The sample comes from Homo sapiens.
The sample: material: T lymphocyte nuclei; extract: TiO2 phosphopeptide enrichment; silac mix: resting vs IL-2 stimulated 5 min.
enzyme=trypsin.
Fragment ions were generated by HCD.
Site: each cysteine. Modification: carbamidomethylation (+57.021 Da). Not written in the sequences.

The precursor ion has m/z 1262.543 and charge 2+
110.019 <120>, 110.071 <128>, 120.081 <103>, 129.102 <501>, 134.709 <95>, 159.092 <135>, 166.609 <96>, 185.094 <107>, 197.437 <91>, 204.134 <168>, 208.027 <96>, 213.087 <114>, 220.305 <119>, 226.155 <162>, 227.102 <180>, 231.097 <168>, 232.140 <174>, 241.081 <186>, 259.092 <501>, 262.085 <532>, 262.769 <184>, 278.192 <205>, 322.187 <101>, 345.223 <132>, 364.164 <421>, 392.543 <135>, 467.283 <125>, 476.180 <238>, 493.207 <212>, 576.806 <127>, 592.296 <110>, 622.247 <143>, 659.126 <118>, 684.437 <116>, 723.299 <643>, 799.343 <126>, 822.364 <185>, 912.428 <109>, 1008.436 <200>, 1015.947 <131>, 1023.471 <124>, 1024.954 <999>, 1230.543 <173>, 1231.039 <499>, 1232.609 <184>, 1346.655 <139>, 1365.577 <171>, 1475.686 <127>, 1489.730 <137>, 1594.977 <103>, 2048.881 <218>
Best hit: NM(+15.99)VDPKDIDDDLEGEVTEECGK, probability 90%
Mods: oxidation on M2
Molecular formula: C101H162N26O45S2
Intensity explained: 59%
Backbone bonds with an ion: 10 of 21
Protein match: Poly(U)-binding-splicing factor PUF60 (PUF60, Q9UHX1)
Organism: Homo sapiens
Residues the ladder does not order: N1-M2, V3-D4, P5-D10, D11-E13, G14-E15, G21-K22
Ions assigned: y2 +GK = 204.134, y3 +C = 364.164, y4 +E = 493.207, y5 +E = 622.247, y6 +T = 723.299, y7 +V = 822.364, y9 +GE = 1008.436, y12 +DLE = 1365.577, y18 = 2048.881, y18++ = 1024.954, b2 +NM(+15.99) = 262.085, b4 +VD = 476.180, y1-H2O = 129.102, y18-H2O++ = 1015.947, p-CH4SO++ = 1230.543, DP-CO internal = 185.094, DP internal = 213.087, PK internal = 226.155, TE internal = 231.097, EE-H2O internal = 241.081, EE internal = 259.092